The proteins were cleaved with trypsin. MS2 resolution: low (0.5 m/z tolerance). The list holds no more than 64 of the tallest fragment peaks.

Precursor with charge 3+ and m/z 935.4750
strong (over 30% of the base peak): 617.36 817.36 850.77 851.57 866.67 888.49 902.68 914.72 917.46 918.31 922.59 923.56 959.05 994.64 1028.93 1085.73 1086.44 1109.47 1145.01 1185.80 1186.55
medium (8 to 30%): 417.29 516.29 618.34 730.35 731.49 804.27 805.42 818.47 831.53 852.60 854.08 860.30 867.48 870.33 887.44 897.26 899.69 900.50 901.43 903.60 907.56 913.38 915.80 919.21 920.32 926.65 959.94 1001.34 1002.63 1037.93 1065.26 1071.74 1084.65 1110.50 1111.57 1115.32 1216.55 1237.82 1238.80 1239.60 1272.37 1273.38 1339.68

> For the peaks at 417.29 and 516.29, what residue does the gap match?
For a gap of 99.00, the match is valine (V), with residue mass 99.07.

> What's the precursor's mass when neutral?
First m/z − 1.00728, then × 3: 2803.403 Da.

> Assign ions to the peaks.
y(3): 417.29
y(4): 516.29
y(5): 617.36
y(6): 730.35
y(7): 817.36
y(8): 888.49
y(18)^2: 1001.34
b(7): 804.27
b(8): 917.46
b(14)^2: 831.53
b(15)^2: 866.67
b(16)^2: 902.68
b(17)^2: 959.05
b(18)^2: 994.64
b(19)^2: 1037.93
b(21)^2: 1145.01
b(22)-H2O^2: 1185.80
y(7) isotope: 818.47

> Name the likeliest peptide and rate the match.
1. FDVQQGELGDC[Carbamidomethyl]WLLAAIASLTVNQR (prob. 99%)

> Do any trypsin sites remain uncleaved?
It has none.

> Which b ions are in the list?
b7, b8, b14, b15, b16, b17, b18, b19 and b21.